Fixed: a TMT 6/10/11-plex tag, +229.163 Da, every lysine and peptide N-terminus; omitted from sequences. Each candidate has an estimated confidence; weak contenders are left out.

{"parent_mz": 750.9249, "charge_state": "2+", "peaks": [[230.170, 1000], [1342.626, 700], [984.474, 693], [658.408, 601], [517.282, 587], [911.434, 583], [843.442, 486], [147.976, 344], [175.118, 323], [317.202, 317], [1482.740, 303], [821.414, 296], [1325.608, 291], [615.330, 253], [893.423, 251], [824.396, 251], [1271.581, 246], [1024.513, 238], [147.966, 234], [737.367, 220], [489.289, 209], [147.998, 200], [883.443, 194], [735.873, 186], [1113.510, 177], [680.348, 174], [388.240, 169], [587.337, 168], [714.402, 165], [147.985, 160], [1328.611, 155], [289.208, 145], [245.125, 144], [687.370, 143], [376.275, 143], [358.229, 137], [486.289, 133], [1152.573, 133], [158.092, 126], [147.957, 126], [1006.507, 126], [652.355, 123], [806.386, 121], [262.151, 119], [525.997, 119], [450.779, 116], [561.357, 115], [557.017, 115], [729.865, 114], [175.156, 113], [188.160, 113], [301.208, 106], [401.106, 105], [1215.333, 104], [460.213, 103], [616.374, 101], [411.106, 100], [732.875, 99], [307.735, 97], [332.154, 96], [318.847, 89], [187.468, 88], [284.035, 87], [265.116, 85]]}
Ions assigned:
376.28  y1
561.36  y3
658.41  y4
301.21  b1
358.23  b2
486.29  b3
615.33  b4
714.40  b5
843.44  b6
587.34  a4
230.17  cleaved tag
Match: AGQEVEPGQK, 99%
Modifications: only the fixed ones
Calculated monoisotopic mass: 1499.8350 Da
Precursor error: +0.2 ppm
Explained intensity: 24%
Bond coverage: 8 of 9
From protein: Protein RRP5 homolog (PDCD11, A0A8P0SFM0)
Protein positions: 880-889
Organism: Canis lupus
Neutral mass: 1499.835 Da
Stretches of unproven order: G8-Q9

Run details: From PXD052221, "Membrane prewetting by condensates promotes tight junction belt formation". The biological material was derived from Canis lupus familiaris. Conditions of this sample: strain: MDCK-II. The digest was prepared with trypsin. MS instrument: Orbitrap Fusion Lumos.